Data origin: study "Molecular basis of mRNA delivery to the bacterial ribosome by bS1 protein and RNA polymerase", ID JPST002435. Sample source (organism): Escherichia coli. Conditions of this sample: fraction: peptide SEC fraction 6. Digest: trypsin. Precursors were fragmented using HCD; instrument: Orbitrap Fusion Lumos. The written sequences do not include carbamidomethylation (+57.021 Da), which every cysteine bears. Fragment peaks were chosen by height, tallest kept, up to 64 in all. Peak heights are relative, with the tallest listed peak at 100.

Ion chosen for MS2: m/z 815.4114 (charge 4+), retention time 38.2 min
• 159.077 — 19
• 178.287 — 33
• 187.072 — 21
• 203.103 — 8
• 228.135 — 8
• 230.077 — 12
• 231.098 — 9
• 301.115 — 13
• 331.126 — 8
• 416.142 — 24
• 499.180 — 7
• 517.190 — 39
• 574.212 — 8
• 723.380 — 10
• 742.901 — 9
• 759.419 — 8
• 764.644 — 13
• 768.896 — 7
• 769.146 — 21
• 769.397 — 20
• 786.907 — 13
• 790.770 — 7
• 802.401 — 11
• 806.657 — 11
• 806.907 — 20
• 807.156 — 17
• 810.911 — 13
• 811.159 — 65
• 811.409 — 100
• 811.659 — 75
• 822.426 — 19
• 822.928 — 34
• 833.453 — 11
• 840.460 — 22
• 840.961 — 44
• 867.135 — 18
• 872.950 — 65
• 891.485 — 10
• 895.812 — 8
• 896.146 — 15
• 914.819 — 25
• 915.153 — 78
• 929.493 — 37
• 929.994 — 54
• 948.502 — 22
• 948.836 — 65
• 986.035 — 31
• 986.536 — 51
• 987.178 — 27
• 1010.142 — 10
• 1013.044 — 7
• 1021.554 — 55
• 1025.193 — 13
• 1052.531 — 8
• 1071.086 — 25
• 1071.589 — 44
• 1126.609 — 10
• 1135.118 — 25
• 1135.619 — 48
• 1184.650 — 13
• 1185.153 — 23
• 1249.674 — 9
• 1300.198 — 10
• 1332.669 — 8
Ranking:
* DANDTGSTEVQVALLTAQINHLQGHFAE[Methyl]HK (30%)
Measured neutral mass: 3257.616 Da
Identified fragments:
| m/z | ion |
|---|---|
| 159.077 | a2 |
| 187.072 | b2 |
| 301.115 | b3 |
| 331.126 | internal-NDT |
| 416.142 | b4 |
| 499.180 | b5-H2O |
| 517.190 | b5 |
| 574.212 | b6 |
| 768.896 | y28++++ |
| 769.146 | y28++++ isotope |
| 769.397 | y28++++ 2nd isotope |
| 786.907 | y13++ |
| 810.911 | p-H2O++++ |
| 811.159 | p-NH3++++ |
| 811.409 | p-NH3++++ isotope |
| 811.659 | p-NH3++++ 2nd isotope |
| 822.426 | y14++ |
| 822.928 | y14++ isotope |
| 872.950 | y15++ |
| 895.812 | y24+++ |
| 896.146 | y24+++ isotope |
| 914.819 | y25+++ |
| 915.153 | y25+++ isotope |
| 929.493 | y16++ |
| 929.994 | y16++ isotope |
| 948.502 | y26+++ |
| 948.836 | y26+++ isotope |
| 986.035 | y17++ |
| 986.536 | y17++ isotope |
| 1013.044 | y18-NH3++ |
| 1021.554 | y18++ |
| 1071.086 | y19++ |
| 1071.589 | y19++ isotope |
| 1126.609 | y20-NH3++ |
| 1135.118 | y20++ |
| 1135.619 | y20++ isotope |
| 1184.650 | y21++ |
| 1185.153 | y21++ isotope |